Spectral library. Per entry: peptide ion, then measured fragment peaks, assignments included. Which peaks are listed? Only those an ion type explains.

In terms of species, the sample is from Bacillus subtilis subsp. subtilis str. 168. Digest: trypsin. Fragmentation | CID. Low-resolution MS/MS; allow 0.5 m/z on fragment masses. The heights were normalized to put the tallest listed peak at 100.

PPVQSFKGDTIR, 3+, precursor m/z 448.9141
175.1 = 3 = y1
351.3 = 16 = y9^3+
389.3 = 8 = y3
416.7 = 19 = y11^3+
418.7 = 2 = y7^2+
421.3 = 3 = b8^2+
462.4 = 2 = y8^2+
478.8 = 8 = b9^2+
504.4 = 4 = y4
509.3 = 5 = b5
526.3 = 3 = y9^2+
561.3 = 24 = y5
562.4 = 7 = y5 isotope
576.0 = 11 = y10^2+
624.5 = 100 = y11^2+
638.4 = 5 = b6-H2O
656.4 = 6 = b6
657.4 = 3 = b6 isotope
689.4 = 3 = y6
690.6 = 2 = y6 isotope
784.5 = 2 = b7
How sure: high

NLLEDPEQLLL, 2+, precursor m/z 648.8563
245.2 = 7 = y2
341.2 = 15 = b3
470.2 = 25 = b4
585.3 = 27 = b5
597.3 = 8 = y5-H2O
712.4 = 39 = y6
811.4 = 10 = b7
827.4 = 30 = y7
939.5 = 26 = b8 or y8-NH3
956.5 = 9 = y8
1052.6 = 100 = b9
1165.7 = 18 = b10 or y10-NH3
How sure: high

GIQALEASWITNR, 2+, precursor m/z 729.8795
289.1 = 21 = y2
370.2 = 15 = b4
373.2 = 13 = y3-NH3
390.2 = 51 = y3
483.3 = 26 = b5
503.3 = 78 = y4
612.3 = 34 = b6
683.5 = 77 = b7
689.4 = 83 = y5
770.5 = 51 = b8
776.4 = 100 = y6
847.5 = 63 = y7
938.4 = 35 = b9-H2O
956.4 = 40 = b9
976.5 = 87 = y8
1069.6 = 65 = b10
1170.6 = 40 = b11
How sure: fairly high